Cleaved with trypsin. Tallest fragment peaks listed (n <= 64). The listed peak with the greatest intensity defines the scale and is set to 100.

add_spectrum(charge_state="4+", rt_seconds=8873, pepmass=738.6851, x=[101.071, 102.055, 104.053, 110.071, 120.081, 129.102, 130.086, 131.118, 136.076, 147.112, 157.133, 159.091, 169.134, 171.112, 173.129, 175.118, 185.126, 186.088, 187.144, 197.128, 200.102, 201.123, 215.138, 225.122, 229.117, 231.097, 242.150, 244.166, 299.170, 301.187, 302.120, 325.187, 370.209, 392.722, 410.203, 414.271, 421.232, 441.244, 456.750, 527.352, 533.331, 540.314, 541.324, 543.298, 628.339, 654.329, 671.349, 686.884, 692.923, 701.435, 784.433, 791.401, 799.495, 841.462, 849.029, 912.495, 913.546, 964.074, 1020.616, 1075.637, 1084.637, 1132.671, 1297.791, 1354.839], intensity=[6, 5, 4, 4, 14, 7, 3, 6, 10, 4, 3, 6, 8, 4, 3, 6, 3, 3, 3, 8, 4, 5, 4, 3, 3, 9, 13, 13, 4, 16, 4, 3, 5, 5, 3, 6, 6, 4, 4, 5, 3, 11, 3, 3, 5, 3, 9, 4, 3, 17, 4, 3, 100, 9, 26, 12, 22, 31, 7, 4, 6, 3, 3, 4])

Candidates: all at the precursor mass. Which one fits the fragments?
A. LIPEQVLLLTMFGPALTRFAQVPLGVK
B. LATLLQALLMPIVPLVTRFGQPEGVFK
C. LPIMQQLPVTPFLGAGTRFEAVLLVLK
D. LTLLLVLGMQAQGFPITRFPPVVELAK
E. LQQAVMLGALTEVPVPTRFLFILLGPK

E, peptide LQQAVMLGALTEVPVPTRFLFILLGPK. Matched ions (b and y): 1 for A, 3 for B, 1 for C, 2 for D and 21 for E.

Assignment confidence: 99%
Interpreted peaks: 799.495: y14++, 964.074: y17++, 849.029: y15++, 913.546: y16++, 701.435: y12++, 301.187: y3+, 120.081: Imm-F, 242.150: b2+, 244.166: y2+, 912.495: b9+, 540.314: b5+, 231.097: int(TE), 671.349: b6+, 841.462: b8+, 197.128: int(VP), 169.134: int(VP-CO), 129.102: y1-H2O+, 1020.616: y18++, 101.071: Imm-Q, 1084.637: y20++, 414.271: y4+, 201.123: int(EV-CO), 527.352: y5+, 102.055: Imm-E, 370.209: b3+, 441.244: b4+, 784.433: b7+, 1075.637: y20-H2O++, 104.053: Imm-M, 299.170: int(QAV), 147.112: y1+, 171.112: int(AV), 200.102: int(QA), 215.138: int(LT), 187.144: int(LT-CO), 1132.671: y21-NH3++, 654.329: b6-NH3+, 225.122: b2-NH3+, 157.133: int(AL-CO), 130.086: y1-NH3+, 533.331: y14+++, 229.117: int(EV), 692.923: y12-NH3++, 185.126: int(AL)